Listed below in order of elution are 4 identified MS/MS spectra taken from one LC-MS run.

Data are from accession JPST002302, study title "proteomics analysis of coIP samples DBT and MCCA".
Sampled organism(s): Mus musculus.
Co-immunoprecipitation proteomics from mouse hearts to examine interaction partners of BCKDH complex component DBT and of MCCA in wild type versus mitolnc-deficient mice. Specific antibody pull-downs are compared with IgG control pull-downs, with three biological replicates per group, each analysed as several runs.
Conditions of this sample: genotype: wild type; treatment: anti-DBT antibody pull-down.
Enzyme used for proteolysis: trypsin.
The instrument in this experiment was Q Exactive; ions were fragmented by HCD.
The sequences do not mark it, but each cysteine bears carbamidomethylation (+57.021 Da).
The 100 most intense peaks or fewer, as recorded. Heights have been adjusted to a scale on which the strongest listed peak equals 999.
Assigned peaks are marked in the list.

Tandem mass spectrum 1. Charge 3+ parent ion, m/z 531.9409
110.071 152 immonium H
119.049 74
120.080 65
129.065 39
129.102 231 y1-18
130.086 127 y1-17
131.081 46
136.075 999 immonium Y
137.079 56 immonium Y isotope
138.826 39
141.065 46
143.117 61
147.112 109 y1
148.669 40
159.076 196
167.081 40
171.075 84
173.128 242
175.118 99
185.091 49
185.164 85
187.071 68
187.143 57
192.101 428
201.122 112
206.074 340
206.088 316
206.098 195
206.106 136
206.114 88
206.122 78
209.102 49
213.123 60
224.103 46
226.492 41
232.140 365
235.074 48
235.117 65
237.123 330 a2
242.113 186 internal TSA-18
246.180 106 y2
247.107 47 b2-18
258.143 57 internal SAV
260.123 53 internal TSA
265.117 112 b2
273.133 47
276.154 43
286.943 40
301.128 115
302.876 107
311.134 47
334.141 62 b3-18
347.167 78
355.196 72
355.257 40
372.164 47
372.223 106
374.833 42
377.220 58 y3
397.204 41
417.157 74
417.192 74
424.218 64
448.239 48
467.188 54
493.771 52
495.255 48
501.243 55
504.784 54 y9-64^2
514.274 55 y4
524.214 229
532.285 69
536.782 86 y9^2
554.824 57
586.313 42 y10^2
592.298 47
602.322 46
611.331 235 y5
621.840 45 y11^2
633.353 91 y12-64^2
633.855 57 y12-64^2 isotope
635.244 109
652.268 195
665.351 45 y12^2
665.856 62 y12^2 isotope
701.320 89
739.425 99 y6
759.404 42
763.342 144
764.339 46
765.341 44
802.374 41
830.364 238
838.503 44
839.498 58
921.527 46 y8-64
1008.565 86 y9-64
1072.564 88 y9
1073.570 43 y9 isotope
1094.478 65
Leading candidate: YTSAVSM[Oxidation]VKPHMVK, probability 99%

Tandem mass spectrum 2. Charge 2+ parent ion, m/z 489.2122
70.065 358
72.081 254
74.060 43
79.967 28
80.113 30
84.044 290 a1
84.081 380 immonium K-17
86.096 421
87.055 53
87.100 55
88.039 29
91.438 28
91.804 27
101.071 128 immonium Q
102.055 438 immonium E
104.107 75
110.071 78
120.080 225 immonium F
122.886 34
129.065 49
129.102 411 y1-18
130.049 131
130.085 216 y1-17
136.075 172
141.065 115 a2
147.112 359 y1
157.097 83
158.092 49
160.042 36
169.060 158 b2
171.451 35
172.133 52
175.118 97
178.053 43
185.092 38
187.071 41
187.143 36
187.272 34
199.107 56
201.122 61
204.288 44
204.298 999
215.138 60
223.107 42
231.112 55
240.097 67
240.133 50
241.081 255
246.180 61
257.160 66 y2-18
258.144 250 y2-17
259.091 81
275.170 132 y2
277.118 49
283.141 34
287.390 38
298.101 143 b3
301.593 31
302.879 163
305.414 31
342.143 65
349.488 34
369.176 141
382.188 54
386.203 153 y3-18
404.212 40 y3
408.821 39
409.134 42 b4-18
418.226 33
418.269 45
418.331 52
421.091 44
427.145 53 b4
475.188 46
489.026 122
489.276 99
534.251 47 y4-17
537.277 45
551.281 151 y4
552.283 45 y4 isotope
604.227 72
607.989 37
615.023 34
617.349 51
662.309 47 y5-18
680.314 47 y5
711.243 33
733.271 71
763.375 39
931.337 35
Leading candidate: [Gln->pyro-Glu]-QGEEFEQK, probability 99%

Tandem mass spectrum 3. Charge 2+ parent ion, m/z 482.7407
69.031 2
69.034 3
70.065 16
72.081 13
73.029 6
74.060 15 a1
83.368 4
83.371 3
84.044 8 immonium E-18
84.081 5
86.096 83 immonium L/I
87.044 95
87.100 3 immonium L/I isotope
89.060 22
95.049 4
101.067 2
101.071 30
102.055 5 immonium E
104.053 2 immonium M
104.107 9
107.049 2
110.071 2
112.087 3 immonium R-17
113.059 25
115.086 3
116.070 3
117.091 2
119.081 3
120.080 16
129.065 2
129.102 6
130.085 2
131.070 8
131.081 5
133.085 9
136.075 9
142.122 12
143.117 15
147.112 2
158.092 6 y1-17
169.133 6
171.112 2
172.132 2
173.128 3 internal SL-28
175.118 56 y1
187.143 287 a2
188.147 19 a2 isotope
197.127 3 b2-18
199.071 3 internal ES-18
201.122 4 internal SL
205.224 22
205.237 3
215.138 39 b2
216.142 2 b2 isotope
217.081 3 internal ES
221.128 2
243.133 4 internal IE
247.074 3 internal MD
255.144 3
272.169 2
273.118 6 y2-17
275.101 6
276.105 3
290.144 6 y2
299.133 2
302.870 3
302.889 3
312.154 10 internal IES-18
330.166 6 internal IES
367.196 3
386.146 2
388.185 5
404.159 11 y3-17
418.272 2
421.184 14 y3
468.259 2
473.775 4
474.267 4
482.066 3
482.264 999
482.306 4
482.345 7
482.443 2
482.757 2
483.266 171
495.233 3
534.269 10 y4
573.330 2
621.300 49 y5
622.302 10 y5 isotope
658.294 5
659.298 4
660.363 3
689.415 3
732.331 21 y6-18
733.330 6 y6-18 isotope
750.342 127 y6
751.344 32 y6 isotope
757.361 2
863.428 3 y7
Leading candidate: TIESLMDR, probability 99%

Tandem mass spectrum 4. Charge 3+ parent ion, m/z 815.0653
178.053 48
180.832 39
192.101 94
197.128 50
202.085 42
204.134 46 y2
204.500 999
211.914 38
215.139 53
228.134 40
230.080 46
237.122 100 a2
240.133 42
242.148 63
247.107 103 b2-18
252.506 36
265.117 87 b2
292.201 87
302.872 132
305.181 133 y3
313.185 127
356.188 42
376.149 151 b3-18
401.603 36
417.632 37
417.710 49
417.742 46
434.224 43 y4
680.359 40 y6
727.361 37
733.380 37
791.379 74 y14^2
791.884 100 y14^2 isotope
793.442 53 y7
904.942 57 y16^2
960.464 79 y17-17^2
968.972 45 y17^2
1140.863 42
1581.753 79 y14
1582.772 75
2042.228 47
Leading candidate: YTELQNLGETDEEKLFVETGK, probability 90%